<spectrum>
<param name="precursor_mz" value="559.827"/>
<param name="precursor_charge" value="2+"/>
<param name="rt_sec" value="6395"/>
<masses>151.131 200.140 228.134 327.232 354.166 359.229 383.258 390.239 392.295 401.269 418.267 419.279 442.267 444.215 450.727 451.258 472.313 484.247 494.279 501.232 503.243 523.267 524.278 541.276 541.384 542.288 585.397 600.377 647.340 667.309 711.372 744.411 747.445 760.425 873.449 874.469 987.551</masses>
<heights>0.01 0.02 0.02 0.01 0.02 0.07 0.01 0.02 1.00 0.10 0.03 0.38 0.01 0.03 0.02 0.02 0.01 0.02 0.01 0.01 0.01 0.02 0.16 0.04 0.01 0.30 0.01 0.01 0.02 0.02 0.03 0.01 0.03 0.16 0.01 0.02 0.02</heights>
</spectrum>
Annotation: y3 = 359.229, y4 = 472.313, y5 = 585.397, b5 = 647.340, b6 = 760.425, b7 = 874.469, b8 = 987.551
What it could be:
- EYLQLLNLL 0.90
Molecular formula: C53H87N11O15; Intensity explained: 11%; Backbone bonds with an ion: 5 of 8; Source protein: Interferon-induced helicase C domain-containing protein 1 (IFIH1, Q9BYX4); Organism: Homo sapiens; Measured neutral mass: 1117.639 Da; Order not shown by the fragments: E1-Q4

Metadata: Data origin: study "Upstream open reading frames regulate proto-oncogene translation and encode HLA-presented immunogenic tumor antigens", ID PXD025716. Species sampled: Homo sapiens. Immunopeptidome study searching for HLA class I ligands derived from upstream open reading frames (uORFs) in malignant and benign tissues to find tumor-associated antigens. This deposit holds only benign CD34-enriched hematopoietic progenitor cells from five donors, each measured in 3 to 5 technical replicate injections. The sample: material: CD34-enriched hematopoietic progenitor cells from mobilized blood; clinical group: benign (no hematological malignancy); extract: HLA class I peptides (W6/32 immunoaffinity); method: nano-LC-MS/MS, Orbitrap Fusion Lumos, CID, positive. Protease: none. Fragmented by CID.